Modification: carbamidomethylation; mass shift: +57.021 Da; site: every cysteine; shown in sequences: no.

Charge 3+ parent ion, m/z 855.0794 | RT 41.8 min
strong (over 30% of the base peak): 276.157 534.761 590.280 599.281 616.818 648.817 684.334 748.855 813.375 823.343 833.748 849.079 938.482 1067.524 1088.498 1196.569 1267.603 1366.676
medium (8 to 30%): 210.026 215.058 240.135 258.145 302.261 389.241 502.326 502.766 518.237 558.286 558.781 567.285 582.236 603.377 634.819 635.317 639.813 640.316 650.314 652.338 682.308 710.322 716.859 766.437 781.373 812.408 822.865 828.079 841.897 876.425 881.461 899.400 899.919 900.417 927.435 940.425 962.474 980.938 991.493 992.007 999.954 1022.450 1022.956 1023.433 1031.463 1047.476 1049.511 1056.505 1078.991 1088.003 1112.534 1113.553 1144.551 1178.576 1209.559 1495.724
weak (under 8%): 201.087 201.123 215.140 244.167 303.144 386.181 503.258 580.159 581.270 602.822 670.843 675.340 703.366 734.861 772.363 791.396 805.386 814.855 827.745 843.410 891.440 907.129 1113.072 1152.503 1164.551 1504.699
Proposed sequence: YRM(ox)DKTEKEVAEEGDYTLLEK
Match probability: 99%
Modified residues: oxidation on M3; Calculated mass: 2562.2159 Da; Precursor error: +0.2 ppm; Intensity explained: 67%; Bonds covered: 15 of 20; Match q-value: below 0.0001; From protein: RxLR effector protein (Esi_0022_0100, D8LIG5); Species: Ectocarpus siliculosus; Order not fixed by the main ion series: Y1-D4, T6-E7, E20-K21
Peak annotations:
648.817: b10++
1267.603: y11
833.748: precursor-CH4SO+++
938.482: y8
1067.524: y9
1196.569: y10
684.334: b11++
748.855: b12++
1088.498: b18++ M+1
1366.676: y12
534.761: b8++
599.281: b9++
813.375: b13++
590.280: b9-H2O++
276.157: y2
849.079: precursor-H2O+++
389.241: y3
258.145: y2-H2O
582.236: b4
940.425: b7
1022.956: b17-NH3++
1495.724: y13
1144.551: b19++
1031.463: b17++
1088.003: b18++
766.437: y6
1049.511: y9-H2O
502.326: y4
899.400: b15++
1022.450: b17-H2O++
640.316: b10-H2O++ M+1
876.425: b7-CH4SO
812.408: y14++
841.897: b14++
1178.576: y10-H2O
980.938: b16++
710.322: b5
991.493: y17++
639.813: b10-H2O++
881.461: y7
518.237: b4-CH4SO
1078.991: b18-H2O++
603.377: y5
303.144: b2-NH3
215.140: internal TL
201.087: internal AE
675.340: b11-H2O++

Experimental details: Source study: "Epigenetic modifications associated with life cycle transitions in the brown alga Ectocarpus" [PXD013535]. The biological material was derived from Ectocarpus siliculosus. The study surveys histone post-translational modifications in the brown alga Ectocarpus by mass spectrometry of gel-purified histones. It combines this census with ChIP-seq and RNA-seq of sporophyte and gametophyte generations to relate histone marks to generation-biased gene expression. The deposited runs are identification runs. The sample: strain: Ec32; material: histones from isolated nuclei; extract: acid-extracted histones, SDS-PAGE gel band, protease digest. enzyme=trypsin. The spectra come from Q Exactive HF-X, and fragmentation was by HCD.